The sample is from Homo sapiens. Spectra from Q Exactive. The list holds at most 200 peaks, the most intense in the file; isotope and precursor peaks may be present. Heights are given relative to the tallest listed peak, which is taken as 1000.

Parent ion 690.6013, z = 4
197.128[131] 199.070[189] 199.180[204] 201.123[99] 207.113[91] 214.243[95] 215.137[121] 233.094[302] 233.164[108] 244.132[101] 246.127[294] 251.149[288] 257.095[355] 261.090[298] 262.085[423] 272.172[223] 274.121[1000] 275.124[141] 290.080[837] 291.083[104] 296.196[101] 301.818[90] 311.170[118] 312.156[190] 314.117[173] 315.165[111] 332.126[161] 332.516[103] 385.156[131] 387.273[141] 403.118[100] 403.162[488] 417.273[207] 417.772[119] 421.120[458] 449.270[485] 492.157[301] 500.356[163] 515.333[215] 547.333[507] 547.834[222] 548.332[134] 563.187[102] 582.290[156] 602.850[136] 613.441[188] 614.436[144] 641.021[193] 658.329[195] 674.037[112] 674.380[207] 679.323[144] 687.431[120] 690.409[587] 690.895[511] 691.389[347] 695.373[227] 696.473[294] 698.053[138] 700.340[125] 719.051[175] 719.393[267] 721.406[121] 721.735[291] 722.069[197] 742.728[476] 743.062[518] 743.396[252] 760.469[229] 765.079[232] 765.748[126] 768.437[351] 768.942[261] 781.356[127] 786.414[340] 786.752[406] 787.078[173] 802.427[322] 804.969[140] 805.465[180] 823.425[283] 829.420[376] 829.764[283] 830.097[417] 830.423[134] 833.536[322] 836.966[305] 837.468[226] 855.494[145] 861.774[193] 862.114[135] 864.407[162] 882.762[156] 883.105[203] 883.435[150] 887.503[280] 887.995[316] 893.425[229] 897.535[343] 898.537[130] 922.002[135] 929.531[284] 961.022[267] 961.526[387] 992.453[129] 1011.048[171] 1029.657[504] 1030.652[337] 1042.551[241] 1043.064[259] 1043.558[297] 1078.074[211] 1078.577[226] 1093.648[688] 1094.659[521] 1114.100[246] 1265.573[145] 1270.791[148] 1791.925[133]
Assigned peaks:
mz,ion
246.127,a2
274.121,b2
275.124,b2 13C
314.117,EMA-H2O internal
315.165,SNL internal
332.126,EMA internal
385.156,b3-H2O
387.273,y3
403.162,b3
417.273,y7-CH4SO^2
417.772,y7-CH4SO^2 13C
421.120,C[+57.0215]EM internal
449.270,y7^2
492.157,C[+57.0215]EMA internal
500.356,y4
515.333,y9-CH4SO^2
547.333,y9^2
547.834,y9^2 13C
548.332,y9^2 13C2
602.850,y10-NH3^2
613.441,y5
614.436,y5 13C
641.021,y16^3
695.373,y17^3
696.473,y6-CH4SO
719.051,y18^3
719.393,y18^3 13C
742.728,y19^3
743.062,y19^3 13C
743.396,y19^3 13C2
760.469,y6
768.437,y13^2
768.942,y13^2 13C
786.414,y20^3
786.752,y20^3 13C
787.078,y20^3 13C2
804.969,y14-CH4SO^2
805.465,y14-CH4SO^2 13C
829.420,y21^3
829.764,y21^3 13C
830.097,y21^3 13C2
830.423,y21^3 13C3
833.536,y7-CH4SO
836.966,y14^2
837.468,y14^2 13C
855.494,y15-CH4SO^2
882.762,y22^3
883.105,y22^3 13C
883.435,y22^3 13C2
887.503,y15^2
887.995,y15^2 13C
897.535,y7
898.537,y7 13C
961.022,y16^2
961.526,y16^2 13C
1029.657,y9-CH4SO
1030.652,y9-CH4SO 13C
1042.551,y17^2
1043.064,y17^2 13C
1043.558,y17^2 13C2
1078.074,y18^2
1078.577,y18^2 13C
1093.648,y9
1094.659,y9 13C
1270.791,y11-CH4SO
Ranking: {"IC[+57.0215]EMAAYFTHSNLQPVHM[+15.9949]ILVLR": "near certain"}
Theoretical neutral mass: 2758.3757 Da; Mass error: +0.1 ppm; Explained intensity: 62%; Organism: Homo sapiens; Measured neutral mass: 2758.376 Da; Order not fixed by the main ion series: S11-Q14, P15-V16, V21-R23